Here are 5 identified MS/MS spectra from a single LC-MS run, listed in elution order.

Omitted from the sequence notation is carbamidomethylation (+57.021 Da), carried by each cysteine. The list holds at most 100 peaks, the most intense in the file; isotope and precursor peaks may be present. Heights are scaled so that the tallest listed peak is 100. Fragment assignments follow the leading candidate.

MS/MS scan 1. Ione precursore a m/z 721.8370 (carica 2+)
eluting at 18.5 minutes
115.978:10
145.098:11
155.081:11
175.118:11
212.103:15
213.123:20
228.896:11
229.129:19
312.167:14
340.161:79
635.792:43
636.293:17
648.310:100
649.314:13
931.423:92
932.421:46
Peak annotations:
ion	m/z
y1 +R	175.118
y5	648.310
y8 +PAD	931.423
y12^2+	635.792
b2-H2O	155.081
a2	145.098
internal PN	212.103
internal PGGQ	340.161
y12^2+ isotope	636.293
y5 isotope	649.314
y8 isotope	932.421
Suggested sequence: TAPGGQPADPNFDR
Chance of being right: 90%
Share of listed intensity explained: 86%
Source protein: Methyltransferase (CCNA_02340, A0A0H3CA74)
Location: 247-260
Organism: Caulobacter vibrioides
Precursor neutral mass: 1441.659 Da
Residues the ladder does not order: T1-A2, P3-Q6, P7-D9, P10-D13

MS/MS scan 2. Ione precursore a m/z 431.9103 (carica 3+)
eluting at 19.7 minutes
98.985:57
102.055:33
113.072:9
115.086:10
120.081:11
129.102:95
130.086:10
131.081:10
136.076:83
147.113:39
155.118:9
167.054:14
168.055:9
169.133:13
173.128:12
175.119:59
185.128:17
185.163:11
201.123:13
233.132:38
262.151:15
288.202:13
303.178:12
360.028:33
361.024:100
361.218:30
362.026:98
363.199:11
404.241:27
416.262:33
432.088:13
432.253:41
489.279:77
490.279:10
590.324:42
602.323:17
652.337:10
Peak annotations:
ion	m/z
y1 +R	175.119
y2 +S	262.151
y3 +V	361.218
y5 +GA	489.279
y6 +T	590.324
b3 +YKA	363.199
Imm-E	102.055
Imm-Y	136.076
y5 isotope	490.279
Suggested sequence: YKALVETGAVSR
Chance of being right: 99%
Share of listed intensity explained: 32%
Source protein: Periplasmic multidrug efflux lipoprotein (CCNA_00851, A0A0H3C5Q7)
Location: 131-142
Organism: Caulobacter vibrioides
Precursor neutral mass: 1292.709 Da
Residues the ladder does not order: Y1-A3, L4-E6, G8-A9

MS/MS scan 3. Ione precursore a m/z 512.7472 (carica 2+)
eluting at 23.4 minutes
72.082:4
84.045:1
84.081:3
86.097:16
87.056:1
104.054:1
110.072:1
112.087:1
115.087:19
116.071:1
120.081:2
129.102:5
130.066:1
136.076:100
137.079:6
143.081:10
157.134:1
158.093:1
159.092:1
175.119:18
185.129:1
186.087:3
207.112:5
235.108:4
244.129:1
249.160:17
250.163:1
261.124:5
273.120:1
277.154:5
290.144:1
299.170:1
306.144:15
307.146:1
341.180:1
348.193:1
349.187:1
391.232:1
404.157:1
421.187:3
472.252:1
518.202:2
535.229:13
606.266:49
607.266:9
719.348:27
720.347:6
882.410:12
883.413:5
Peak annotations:
ion	m/z
y1 +R	175.119
y2 +D	290.144
y3 +M	421.187
y4 +N	535.229
y5 +A	606.266
y6 +L	719.348
y7 +Y	882.410
b2 +AA	143.081
b3 +Y	306.144
y1-NH3	158.093
y2-NH3	273.120
y3-NH3	404.157
y4-NH3	518.202
b5-H2O	472.252
a2	115.087
internal LA-CO	157.134
internal LA	185.129
internal AN	186.087
internal AY-CO	207.112
internal AY	235.108
internal YL-CO	249.160
internal YL	277.154
internal LAN	299.170
internal AYL	348.193
Imm-L/I	86.097
Imm-N	87.056
Imm-M	104.054
Imm-R-NH3	112.087
Imm-Y	136.076
Imm-Y isotope	137.079
internal YL-CO isotope	250.163
b3 isotope	307.146
y5 isotope	607.266
y6 isotope	720.347
y7 isotope	883.413
Suggested sequence: AAYLANMDR
Chance of being right: 99%
Share of listed intensity explained: 93%
Source protein: Phosphogluconate dehydratase (edd, A0A0H3CB86)
Location: 23-31
Organism: Caulobacter vibrioides
Precursor neutral mass: 1023.480 Da
Residues the ladder does not order: none

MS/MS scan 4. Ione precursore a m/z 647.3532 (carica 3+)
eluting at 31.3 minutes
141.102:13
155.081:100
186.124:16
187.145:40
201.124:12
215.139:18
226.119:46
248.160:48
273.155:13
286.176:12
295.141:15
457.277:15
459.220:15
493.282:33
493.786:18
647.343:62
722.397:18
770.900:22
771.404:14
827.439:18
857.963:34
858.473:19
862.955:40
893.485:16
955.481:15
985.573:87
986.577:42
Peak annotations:
ion	m/z
y2 +TK	248.160
y10	985.573
y10^2+	493.282
y15^2+	722.397
y18^2+ +SAL	857.963
y19^2+ +A	893.485
b2 +GP	155.081
b3 +A	226.119
b11	955.481
b4-H2O	295.141
internal GK	186.124
internal LS	201.124
internal SGK	273.155
y10^2+ isotope	493.786
y10 isotope	986.577
Suggested sequence: GPASALSGKGEPGGSINIVTK
Chance of being right: 90%
Share of listed intensity explained: 64%
Source protein: TonB-dependent receptor (CCNA_01585, A0A0H3C7T0)
Location: 143-163
Organism: Caulobacter vibrioides
Precursor neutral mass: 1939.038 Da
Residues the ladder does not order: G1-P2, S4-L6, S7-E11, P12-V19, T20-K21

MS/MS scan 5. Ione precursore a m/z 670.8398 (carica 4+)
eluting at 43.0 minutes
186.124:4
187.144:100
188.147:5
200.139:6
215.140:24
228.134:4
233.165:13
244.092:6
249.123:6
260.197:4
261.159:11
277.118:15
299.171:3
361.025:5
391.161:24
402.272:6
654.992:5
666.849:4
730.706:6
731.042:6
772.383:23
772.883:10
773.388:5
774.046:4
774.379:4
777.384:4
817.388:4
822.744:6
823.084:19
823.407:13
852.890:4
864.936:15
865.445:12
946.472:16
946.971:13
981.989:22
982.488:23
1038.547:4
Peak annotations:
ion	m/z
y2 +IK	260.197
y4 +AA	402.272
y14^2+	772.383
y16^2+ +GK	864.936
y17^2+ +Y	946.472
y18^2+ +A	981.989
y18^3+	654.992
y19^2+ +I	1038.547
y20^3+ +N	730.706
y22^3+ +FE	822.744
b2 +TL	215.140
a2	187.144
internal GK	186.124
internal NI-CO	200.139
internal NI	228.134
internal LF-CO	233.165
internal EN	244.092
internal FE-CO	249.123
internal LF	261.159
internal FE	277.118
internal NIA	299.171
internal FEN	391.161
a2 isotope	188.147
y20^3+ isotope	731.042
y14^2+ isotope	772.883
y14^2+ 2nd isotope	773.388
y16^2+ isotope	865.445
y17^2+ isotope	946.971
y18^2+ isotope	982.488
Suggested sequence: TLFENIAYGKPDATREEVEDAAIK
Chance of being right: 90%
Share of listed intensity explained: 87%
Source protein: Multidrug resistance ABC transporter, ATP-binding and permease components (CCNA_03533, A0A0H3CF72)
Location: 447-470
Organism: Caulobacter vibrioides
Precursor neutral mass: 2679.330 Da
Residues the ladder does not order: T1-L2, F3-E4, G9-K10, P11-D20, I23-K24

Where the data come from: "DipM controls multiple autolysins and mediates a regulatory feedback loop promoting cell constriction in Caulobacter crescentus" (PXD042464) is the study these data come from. Sample: Caulobacter vibrioides. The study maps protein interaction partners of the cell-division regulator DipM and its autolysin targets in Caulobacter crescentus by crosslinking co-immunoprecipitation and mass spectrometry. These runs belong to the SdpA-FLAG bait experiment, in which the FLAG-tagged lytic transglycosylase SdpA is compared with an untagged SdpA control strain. Recorded for this sample: strain: NA1000 derivative; material: cells; extract: anti-FLAG co-immunoprecipitation after formaldehyde crosslinking. Proteins were subjected to digestion with trypsin. The measurements used Q Exactive Plus as the mass spectrometer and HCD for fragmentation.